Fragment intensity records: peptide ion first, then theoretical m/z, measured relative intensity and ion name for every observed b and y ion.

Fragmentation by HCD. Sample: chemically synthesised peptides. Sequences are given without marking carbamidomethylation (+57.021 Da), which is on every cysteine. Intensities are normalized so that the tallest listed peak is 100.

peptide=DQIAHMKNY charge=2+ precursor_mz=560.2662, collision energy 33
182.081 (I=13) y1
244.093 (I=100) b2
296.124 (I=12) y2
346.663 (I=6) y5++
357.177 (I=18) b3
382.181 (I=3) y6++
412.708 (I=3) b7++
424.219 (I=16) y3
428.214 (I=5) b4
438.723 (I=6) y7++
469.729 (I=7) b8++
502.753 (I=2) y8++
555.260 (I=13) y4
565.273 (I=18) b5
692.318 (I=21) y5
696.313 (I=12) b6
763.356 (I=25) y6
824.408 (I=10) b7
876.440 (I=16) y7
938.451 (I=2) b8

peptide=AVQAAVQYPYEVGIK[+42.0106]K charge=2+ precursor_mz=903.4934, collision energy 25
147.113 (I=2) y1
171.113 (I=6) b2
299.171 (I=29) b3
317.218 (I=12) y2
370.208 (I=35) b4
430.302 (I=2) y3
441.246 (I=61) b5
487.324 (I=23) y4
540.314 (I=45) b6
586.392 (I=10) y5
633.840 (I=1) y10++
668.373 (I=17) b7
754.411 (I=1) y13++
818.441 (I=13) y14++
831.436 (I=33) b8
878.498 (I=3) y7
975.551 (I=100) y8
1091.552 (I=1) b10
1138.614 (I=79) y9
1220.595 (I=2) b11
1266.673 (I=65) y10
1319.663 (I=4) b12
1365.741 (I=53) y11
1436.778 (I=24) y12
1489.769 (I=2) b14
1507.816 (I=17) y13
1635.874 (I=1) y14

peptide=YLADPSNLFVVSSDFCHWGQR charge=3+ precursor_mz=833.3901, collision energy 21
277.155 (I=56) b2
348.192 (I=12) b3
463.219 (I=31) b4
495.722 (I=1) y7++
640.267 (I=1) y10++
689.802 (I=1) y11++
739.336 (I=1) y12++
812.870 (I=5) y13++
869.412 (I=2) y14++
926.433 (I=1) y15++
969.949 (I=4) y16++
1018.476 (I=86) y17++
1075.989 (I=33) y18++
1111.508 (I=100) y19++
1168.050 (I=4) y20++
1279.527 (I=2) y10

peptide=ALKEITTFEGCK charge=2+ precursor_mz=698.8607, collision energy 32
147.113 (I=13) y1
185.128 (I=9) b2
307.143 (I=13) y2
313.223 (I=14) b3
364.165 (I=38) y3
442.266 (I=49) b4
493.208 (I=20) y4
555.350 (I=14) b5
606.800 (I=92) y10++
640.276 (I=24) y5
663.342 (I=14) y11++
741.324 (I=41) y6
842.371 (I=100) y7
904.514 (I=3) b8
955.455 (I=94) y8
1084.498 (I=98) y9
1212.593 (I=22) y10

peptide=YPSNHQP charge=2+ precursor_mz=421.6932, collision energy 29
116.071 (I=60) y1
244.129 (I=4) y2
261.123 (I=12) b2
291.635 (I=8) y5++
340.162 (I=100) y6++
364.162 (I=7) b6++
381.188 (I=9) y3
462.198 (I=3) b4
495.231 (I=4) y4
582.263 (I=39) y5
599.257 (I=18) b5
679.316 (I=43) y6
727.316 (I=14) b6

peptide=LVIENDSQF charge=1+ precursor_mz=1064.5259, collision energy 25
213.160 (I=42) b2
294.145 (I=33) y2
326.244 (I=34) b3
381.177 (I=18) y3
455.286 (I=43) b4
496.204 (I=7) y4
569.329 (I=36) b5
610.247 (I=52) y5
684.356 (I=100) b6
739.289 (I=59) y6
771.388 (I=56) b7
852.373 (I=73) y7
899.447 (I=82) b8
951.442 (I=5) y8

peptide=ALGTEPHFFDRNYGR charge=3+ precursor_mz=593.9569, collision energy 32
175.119 (I=6) y1
185.128 (I=12) b2
242.150 (I=4) b3
333.178 (I=2) y5++
464.225 (I=2) y7++
509.247 (I=2) y4
537.759 (I=5) y8++
606.289 (I=6) y9++
654.815 (I=70) y10++
665.348 (I=6) y5
719.337 (I=10) y11++
769.860 (I=11) y12++
798.371 (I=100) y13++
854.913 (I=5) y14++

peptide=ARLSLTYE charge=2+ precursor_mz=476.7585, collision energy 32
148.060 (I=84) y1
228.146 (I=6) b2
311.124 (I=49) y2
321.700 (I=3) b6++
341.230 (I=3) b3
428.262 (I=13) b4
441.240 (I=2) y7++
541.346 (I=35) b5
642.393 (I=100) b6
805.457 (I=33) b7

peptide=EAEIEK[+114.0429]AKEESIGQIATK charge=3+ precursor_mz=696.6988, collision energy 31
147.113 (I=13) y1
201.087 (I=32) b2
248.160 (I=22) y2
319.198 (I=32) y3
330.130 (I=28) b3
365.727 (I=3) y7++
432.282 (I=13) y4
443.214 (I=13) b4
560.340 (I=6) y5
602.333 (I=16) y11++
617.362 (I=72) y6
637.851 (I=22) y12++
730.446 (I=22) y7
758.920 (I=55) y13++
817.478 (I=31) y8
823.441 (I=100) y14++
879.983 (I=71) y15++
885.431 (I=6) b7
944.505 (I=44) y16++
946.520 (I=22) y9
980.023 (I=8) y17++
1075.563 (I=27) y10
1203.658 (I=11) y11
1274.695 (I=6) y12

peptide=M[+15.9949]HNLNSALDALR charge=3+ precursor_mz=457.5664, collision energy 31
175.119 (I=18) y1
285.102 (I=16) b2
288.203 (I=7) y2
294.179 (I=3) y5++
313.639 (I=5) b5++
357.155 (I=14) b6++
359.240 (I=57) y3
399.145 (I=16) b3
474.267 (I=100) y4
512.229 (I=18) b4
587.351 (I=85) y5
626.271 (I=12) b5
658.388 (I=14) y6
713.304 (I=12) b6
745.420 (I=11) y7
784.341 (I=6) b7

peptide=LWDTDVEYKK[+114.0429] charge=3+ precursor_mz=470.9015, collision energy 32
261.156 (I=63) y1
300.171 (I=87) b2
389.251 (I=66) y2
415.198 (I=32) b3
516.245 (I=10) b4
552.314 (I=100) y3
631.272 (I=33) b5
681.357 (I=95) y4
780.425 (I=42) y5
895.452 (I=43) y6
996.500 (I=25) y7
1111.527 (I=13) y8

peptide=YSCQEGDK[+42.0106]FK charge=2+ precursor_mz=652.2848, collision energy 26
147.113 (I=16) y1
251.103 (I=25) b2
294.181 (I=20) y2
411.133 (I=12) b3
447.222 (I=2) y7++
464.287 (I=16) y3
527.237 (I=100) y8++
539.192 (I=8) b4
570.753 (I=20) y9++
579.314 (I=6) y4
636.335 (I=68) y5
668.234 (I=9) b5
765.378 (I=72) y6
893.436 (I=44) y7
1053.467 (I=56) y8
1140.499 (I=41) y9

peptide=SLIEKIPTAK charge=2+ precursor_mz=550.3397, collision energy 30
147.113 (I=22) y1
201.123 (I=81) b2
218.150 (I=16) y2
314.207 (I=23) b3
319.198 (I=6) y3
329.218 (I=4) y6++
393.740 (I=6) y7++
416.250 (I=98) y4
443.250 (I=11) b4
450.282 (I=89) y8++
506.824 (I=19) y9++
529.334 (I=36) y5
571.345 (I=6) b5
657.429 (I=47) y6
684.429 (I=23) b6
786.472 (I=100) y7
882.529 (I=5) b8
899.556 (I=74) y8
953.567 (I=6) b9